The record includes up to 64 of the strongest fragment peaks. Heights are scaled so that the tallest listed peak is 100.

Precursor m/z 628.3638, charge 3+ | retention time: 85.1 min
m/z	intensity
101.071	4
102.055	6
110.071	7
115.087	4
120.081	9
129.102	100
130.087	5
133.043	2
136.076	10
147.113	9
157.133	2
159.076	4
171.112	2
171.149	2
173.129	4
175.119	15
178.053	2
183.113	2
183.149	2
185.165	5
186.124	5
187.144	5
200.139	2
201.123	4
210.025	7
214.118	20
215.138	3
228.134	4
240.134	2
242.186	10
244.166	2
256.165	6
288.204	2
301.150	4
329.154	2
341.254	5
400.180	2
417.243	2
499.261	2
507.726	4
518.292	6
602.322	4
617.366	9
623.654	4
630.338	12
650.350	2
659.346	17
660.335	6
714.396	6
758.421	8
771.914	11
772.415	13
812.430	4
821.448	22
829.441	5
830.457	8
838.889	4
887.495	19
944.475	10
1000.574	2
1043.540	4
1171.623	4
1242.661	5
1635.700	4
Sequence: IKVN(+0.98)GKAGNLGGGVVTIER
Conf.: 0.99
Explained intensity: 37%; Bond coverage: 12 of 18; Protein match: Large ribosomal subunit protein eL22 (RPL22, P35268); Location: 47-65
Annotated peaks:
  102.055 imm. E
  175.119 y1
  214.118 GGV internal
  228.134 LGG internal
  242.186 b2
  256.165 GVV internal
  301.150 N(+0.98)GK internal
  341.254 b3
  417.243 y3
  518.292 y4
  617.366 y5
  714.396 y15^2+
  771.914 y16^2+
  772.415 y16^2+ isotope
  812.430 y17-18^2+
  821.448 y17^2+
  830.457 y8
  887.495 y9
  1000.574 y10
  1171.623 y12
  1242.661 y13

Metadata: The sample derives from Homo sapiens. Experimental condition: strain: primary erythroid progenitor (CFU-E) cells; material: whole cell lysate; clinical group: healthy donor; treatment: unstimulated, growth factor deprived; method: label-free LC-MS/MS, Q Exactive. The peptides result from digestion with trypsin. Note that fragmentation was by HCD.